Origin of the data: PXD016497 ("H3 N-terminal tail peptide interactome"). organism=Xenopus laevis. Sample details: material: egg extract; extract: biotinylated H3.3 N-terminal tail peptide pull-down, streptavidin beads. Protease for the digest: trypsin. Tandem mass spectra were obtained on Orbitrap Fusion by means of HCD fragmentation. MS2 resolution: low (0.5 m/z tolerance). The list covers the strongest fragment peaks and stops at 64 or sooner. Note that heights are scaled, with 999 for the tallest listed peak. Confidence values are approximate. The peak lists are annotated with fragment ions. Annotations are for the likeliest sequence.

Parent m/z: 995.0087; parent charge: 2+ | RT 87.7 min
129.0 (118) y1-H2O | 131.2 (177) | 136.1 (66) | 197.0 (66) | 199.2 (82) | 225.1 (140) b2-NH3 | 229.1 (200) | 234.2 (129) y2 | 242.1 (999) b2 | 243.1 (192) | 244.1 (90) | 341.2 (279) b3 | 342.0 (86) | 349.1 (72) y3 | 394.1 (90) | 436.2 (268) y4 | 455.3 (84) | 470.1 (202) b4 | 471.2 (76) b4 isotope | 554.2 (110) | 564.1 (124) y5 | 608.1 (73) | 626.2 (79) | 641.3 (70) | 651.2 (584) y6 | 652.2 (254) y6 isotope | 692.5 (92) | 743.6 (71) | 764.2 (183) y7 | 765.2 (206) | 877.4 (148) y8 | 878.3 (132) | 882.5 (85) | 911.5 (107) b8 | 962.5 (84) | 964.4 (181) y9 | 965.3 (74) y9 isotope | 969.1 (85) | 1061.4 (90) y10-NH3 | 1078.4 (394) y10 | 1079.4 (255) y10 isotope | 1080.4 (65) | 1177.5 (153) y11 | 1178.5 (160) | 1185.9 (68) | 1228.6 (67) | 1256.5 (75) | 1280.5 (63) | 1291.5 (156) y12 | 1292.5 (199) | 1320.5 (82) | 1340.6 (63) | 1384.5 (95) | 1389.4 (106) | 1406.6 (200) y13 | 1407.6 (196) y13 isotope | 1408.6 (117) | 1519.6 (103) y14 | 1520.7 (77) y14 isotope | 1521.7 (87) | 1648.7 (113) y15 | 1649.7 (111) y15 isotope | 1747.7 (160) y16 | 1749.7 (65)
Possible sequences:
1) LQVELDNVNSLLSQSDSK: near certain, 99%
Modifications: none; Theoretical neutral mass: 1988.0062 Da; Mass error: -1.7 ppm; Matched intensity: 63%; Precursor neutral mass: 1988.003 Da; Residues whose order the peaks leave open: L1-Q2, S17-K18